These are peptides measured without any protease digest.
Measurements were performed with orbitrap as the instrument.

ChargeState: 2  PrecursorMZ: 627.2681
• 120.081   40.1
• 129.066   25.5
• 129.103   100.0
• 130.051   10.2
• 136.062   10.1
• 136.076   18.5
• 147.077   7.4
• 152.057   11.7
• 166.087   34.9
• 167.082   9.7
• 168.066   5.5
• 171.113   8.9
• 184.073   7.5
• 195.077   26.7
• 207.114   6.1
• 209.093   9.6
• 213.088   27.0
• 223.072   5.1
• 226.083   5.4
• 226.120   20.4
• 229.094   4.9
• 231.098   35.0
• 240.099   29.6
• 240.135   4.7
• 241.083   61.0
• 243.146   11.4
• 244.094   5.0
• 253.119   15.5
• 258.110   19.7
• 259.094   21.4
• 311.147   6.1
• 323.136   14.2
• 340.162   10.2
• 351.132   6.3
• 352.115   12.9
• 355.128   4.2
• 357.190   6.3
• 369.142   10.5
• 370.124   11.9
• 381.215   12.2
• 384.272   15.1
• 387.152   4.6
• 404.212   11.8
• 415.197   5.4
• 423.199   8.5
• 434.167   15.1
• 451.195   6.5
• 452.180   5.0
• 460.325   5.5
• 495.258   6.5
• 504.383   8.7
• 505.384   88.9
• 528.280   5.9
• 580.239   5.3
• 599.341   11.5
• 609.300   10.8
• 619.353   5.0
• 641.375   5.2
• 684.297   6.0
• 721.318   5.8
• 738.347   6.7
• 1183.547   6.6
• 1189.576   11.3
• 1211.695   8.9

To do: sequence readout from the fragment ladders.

The 2+ precursor at m/z 627.2681 corresponds to a neutral mass of 1252.522 Da.

Beginning at water plus a proton (19.018), read the y ions from the C-terminus:
y1 166.087: +147.069 = F
y2 253.119: +87.032 = S
y3 381.215: +128.096 = K
y4 495.258: +114.043 = N
y5 609.300: +114.042 = N
y6 738.347: +129.047 = E
Step from the last y ion to MH+: 515.18 = residues not identified by this step

From these steps alone: [gap 515.18]ENNKSF.

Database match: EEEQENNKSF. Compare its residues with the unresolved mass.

515.18: EEEQ, 515.186 by calculation
The peptide's calculated mass is 1252.521 Da.

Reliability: 98%
Ions assigned: 120.081 [F immonium], 166.087 [y1], 231.098 [a2], 241.083 [b2-H2O], 253.119 [y2], 259.094 [b2], 357.190 [internal-NNK], 369.142 [internal-EEQ-H2O], 370.124 [b3-H2O], 381.215 [y3], 387.152 [internal-EEQ], 495.258 [y4], 609.300 [y5], 721.318 [y6-NH3], 738.347 [y6]